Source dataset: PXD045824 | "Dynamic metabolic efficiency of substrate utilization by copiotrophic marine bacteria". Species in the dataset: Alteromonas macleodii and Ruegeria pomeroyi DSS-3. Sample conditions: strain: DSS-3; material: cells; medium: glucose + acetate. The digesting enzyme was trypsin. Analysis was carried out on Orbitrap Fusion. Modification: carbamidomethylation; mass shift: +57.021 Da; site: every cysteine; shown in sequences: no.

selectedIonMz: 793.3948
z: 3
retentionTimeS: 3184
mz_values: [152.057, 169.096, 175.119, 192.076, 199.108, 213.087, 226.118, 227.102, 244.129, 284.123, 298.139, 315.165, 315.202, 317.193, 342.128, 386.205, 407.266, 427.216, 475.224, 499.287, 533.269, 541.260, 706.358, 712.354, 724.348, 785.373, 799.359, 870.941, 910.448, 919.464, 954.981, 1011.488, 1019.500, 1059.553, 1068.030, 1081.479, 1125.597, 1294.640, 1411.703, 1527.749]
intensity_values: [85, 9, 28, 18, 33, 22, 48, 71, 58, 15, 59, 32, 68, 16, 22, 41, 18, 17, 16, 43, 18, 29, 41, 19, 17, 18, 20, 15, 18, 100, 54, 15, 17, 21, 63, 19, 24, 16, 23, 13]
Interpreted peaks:
int(AP)	169.096
int(PT)	199.108
int(DP)	213.087
b2-18	226.118
b2-17	227.102
b2	244.129
int(PEA)	298.139
y3	315.202
int(DPE)	342.128
int(PTID)	427.216
y5	499.287
b5	541.260
y13^2	706.358
y20^3	712.354
y16^2	870.941
y17-18^2	910.448
y17^2	919.464
y18^2	954.981
y19^2	1019.500
y20^2	1068.030
y13	1411.703
Potential peptides:
1) KDPEAPTIDGNDAVYRHPSPAK (90%)
Calculated mass: 2377.1662 Da
Precursor mass error: -1.5 ppm
Matched intensity: 65%
Backbone bonds with an ion: 8 of 21
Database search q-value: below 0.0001
Protein's organism: Ruegeria pomeroyi